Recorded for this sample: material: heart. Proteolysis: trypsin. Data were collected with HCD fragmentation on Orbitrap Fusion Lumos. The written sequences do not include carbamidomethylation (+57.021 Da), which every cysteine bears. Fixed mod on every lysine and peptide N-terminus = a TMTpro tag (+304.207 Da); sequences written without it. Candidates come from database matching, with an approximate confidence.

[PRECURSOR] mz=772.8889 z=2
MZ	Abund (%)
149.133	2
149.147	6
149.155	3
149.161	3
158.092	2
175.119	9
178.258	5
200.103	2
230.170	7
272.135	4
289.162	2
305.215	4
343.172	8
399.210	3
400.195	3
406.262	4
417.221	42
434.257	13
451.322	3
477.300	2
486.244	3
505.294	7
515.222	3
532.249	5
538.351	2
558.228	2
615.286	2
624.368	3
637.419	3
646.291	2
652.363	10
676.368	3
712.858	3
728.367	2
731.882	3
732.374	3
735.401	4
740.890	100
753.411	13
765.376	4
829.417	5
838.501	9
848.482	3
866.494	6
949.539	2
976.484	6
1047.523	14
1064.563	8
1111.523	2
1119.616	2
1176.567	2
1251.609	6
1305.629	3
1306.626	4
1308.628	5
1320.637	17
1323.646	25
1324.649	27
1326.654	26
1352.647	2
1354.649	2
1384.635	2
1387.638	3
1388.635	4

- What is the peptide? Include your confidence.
  * EAFTIM(+15.99)DQNR [99%]

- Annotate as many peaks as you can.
  158.092: y1-NH3 | 175.119: y1 | 272.135: y2-NH3 | 289.162: y2 | 305.215: tag ion | 399.210: y3-H2O | 400.195: y3-NH3 | 406.262: a1 | 417.221: y3 | 434.257: b1 | 477.300: a2 | 505.294: b2 | 515.222: y4-NH3 | 532.249: y4 | 615.286: y5-CH4SO | 624.368: a3 | 652.363: b3 | 728.367: y6-CH4SO | 735.401: b4-H2O | 740.890: precursor-CH4SO(2+) | 753.411: b4 | 829.417: y7-CH4SO | 838.501: a5 | 848.482: b5-H2O | 866.494: b5 | 976.484: y8-CH4SO | 1047.523: y9-CH4SO | 1064.563: b7-CH4SO | 1111.523: y9 | 1352.647: b9-H2O

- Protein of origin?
  Myosin regulatory light chain 2, ventricular/cardiac muscle isoform (Myl2, P51667), residues 31 to 40; number of other genes with the same peptide: 1.

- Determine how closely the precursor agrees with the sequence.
  Error +0.5 ppm vs. calculated m/z 772.8885.

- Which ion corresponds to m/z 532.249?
  The peak at m/z 532.249 comes from y4, that is, the last 4 residues (DQNR), charge 1+.